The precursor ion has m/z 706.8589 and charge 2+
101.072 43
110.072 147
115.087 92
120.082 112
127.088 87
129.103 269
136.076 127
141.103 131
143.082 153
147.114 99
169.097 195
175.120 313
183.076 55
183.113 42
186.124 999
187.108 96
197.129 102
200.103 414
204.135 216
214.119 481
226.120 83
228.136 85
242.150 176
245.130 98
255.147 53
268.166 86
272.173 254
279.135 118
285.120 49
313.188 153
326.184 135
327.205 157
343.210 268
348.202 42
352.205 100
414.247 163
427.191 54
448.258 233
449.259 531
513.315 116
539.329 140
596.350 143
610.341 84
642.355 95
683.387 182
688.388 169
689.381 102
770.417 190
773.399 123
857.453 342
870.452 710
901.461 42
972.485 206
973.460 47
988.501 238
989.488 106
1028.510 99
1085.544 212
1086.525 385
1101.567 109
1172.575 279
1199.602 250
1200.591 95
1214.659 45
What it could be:
  NVLNDSSSGPVAPR | 99%
Monoisotopic mass: 1411.7056 Da | Taxon: Neurospora crassa | Order taken from the database: N1-V2, P10-V11
What each peak is: 175.120 [y1], 186.124 [a2], 214.119 [b2], 255.147 [y2-NH3], 268.166 [int(PVA)], 272.173 [y2], 326.184 [y3-NH3], 327.205 [b3], 343.210 [y3], 539.329 [y5], 596.350 [y6], 683.387 [y7], 770.417 [y8], 857.453 [y9], 972.485 [y10], 1086.525 [y11], 1199.602 [y12]

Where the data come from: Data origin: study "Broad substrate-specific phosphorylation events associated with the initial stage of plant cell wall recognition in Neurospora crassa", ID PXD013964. Species of origin: Neurospora crassa. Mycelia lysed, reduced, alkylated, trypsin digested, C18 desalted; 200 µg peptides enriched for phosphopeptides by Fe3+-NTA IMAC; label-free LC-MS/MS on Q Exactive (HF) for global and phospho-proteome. Sample conditions: strain: FGSC 2489; genotype: wild type; medium: Vogel's salts, pre-grown on 2% sucrose; treatment: D-xylose; dose: 2 mM; time: 2 minute. Protein cleavage by trypsin.